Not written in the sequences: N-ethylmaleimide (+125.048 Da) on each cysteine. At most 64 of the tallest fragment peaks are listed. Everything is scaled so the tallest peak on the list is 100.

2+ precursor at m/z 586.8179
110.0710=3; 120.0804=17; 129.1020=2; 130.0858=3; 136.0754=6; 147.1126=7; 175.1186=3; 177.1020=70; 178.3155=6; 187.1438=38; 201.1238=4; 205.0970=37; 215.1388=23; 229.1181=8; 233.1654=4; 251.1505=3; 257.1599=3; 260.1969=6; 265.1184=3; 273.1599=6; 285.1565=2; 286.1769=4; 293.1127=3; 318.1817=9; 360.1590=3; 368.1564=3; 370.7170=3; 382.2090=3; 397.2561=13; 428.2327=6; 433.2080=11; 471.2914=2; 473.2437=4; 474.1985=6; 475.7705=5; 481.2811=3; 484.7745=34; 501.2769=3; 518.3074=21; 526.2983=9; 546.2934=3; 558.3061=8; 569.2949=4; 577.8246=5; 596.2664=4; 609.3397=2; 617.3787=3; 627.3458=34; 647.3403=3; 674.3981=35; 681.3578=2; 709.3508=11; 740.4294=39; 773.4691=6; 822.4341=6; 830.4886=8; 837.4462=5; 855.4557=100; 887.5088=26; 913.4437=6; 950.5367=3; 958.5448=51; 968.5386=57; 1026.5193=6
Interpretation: GFLDLTEHLK
Confidence: 0.99
Not ruled out: none
Elemental formula: C54H85N13O16
Calculated mass: 1171.6237 Da
Backbone bonds with an ion: 9 of 9
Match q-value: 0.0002
Fragment matches: 855.46 y7 | 177.10 a2 | 968.54 y8 | 740.43 y6 | 205.10 b2 | 627.35 y5 | 484.77 y8 2+ | 120.08 imm(F) | 397.26 y3 | 433.21 b4 | 318.18 b3 | 526.30 y4 | 558.31 y9 2+ | 229.12 int(LD) | 147.11 y1 | 1026.52 b9 | 260.20 y2 | 428.23 y7 2+ | 913.44 b8 | 837.45 y7-H2O | 475.77 y8-H2O 2+ | 201.12 int(LD-CO) | 130.09 y1-NH3 | 110.07 imm(H) | 368.16 int(TEH) | 546.29 b5 | 950.54 y8-H2O | 370.72 y6 2+ | 251.15 int(HL) | 647.34 b6 | 129.10 y1-H2O | 609.34 y5-H2O
Likely interfering peptide: TLAGGVGVPFVR, 2+, precursor 586.84. Ions: 175.12 y1 | 215.14 b2 | 286.18 b3 | 518.31 y4 | 617.38 y5 | 674.40 y6 | 773.47 y7 | 830.49 y8 | 887.51 y9 | 958.54 y10

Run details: The study covers Yarrowia lipolytica and Rhodotorula toruloides. The protein sample was treated with trypsin for digestion. These are HCD spectra.